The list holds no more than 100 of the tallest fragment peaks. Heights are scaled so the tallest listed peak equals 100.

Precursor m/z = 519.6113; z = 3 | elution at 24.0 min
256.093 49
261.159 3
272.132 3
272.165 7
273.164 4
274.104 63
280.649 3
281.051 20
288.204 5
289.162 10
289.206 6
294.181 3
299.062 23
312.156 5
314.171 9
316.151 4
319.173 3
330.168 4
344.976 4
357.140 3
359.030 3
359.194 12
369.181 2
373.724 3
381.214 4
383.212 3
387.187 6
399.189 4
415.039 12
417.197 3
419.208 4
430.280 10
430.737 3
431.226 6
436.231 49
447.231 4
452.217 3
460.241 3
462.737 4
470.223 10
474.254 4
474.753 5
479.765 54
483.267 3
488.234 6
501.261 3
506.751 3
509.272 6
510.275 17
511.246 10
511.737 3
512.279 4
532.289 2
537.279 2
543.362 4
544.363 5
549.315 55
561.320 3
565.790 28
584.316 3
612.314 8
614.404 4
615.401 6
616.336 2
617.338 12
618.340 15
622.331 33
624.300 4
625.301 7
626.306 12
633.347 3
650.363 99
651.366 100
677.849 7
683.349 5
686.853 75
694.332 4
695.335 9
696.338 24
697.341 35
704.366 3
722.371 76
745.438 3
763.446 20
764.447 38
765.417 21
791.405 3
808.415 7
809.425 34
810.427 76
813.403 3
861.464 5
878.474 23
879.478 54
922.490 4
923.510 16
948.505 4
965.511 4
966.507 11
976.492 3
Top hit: IAELGDWRGEALAR - near certain, 99%
Mods: none | Formula: C68H109N21O21 | Monoisotopic mass: 1555.8107 Da | Error: +0.9 ppm | Explained intensity: 21% | Bonds covered: 8 of 13 | Neutral mass: 1555.812 Da | Residues whose order the peaks leave open: W7-R8, G9-E10, A11-R14
Interpreted peaks:
mz,ion
314.171,b3
430.280,y4
462.737,b8-NH3++
479.765,y8++
537.279,y9++
565.790,y10++
616.336,y6
622.331,y11++
677.849,y12-H2O++
683.349,b13-NH3++
686.853,y12++
722.371,y13++

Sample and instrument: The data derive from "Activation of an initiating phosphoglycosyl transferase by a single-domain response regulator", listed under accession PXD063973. Taxon: Myxococcus xanthus DK 1622. Sample details: strain: DK1622 background; material: cells. Protein digestion was performed with trypsin. Setup: Orbitrap Exploris 480, HCD.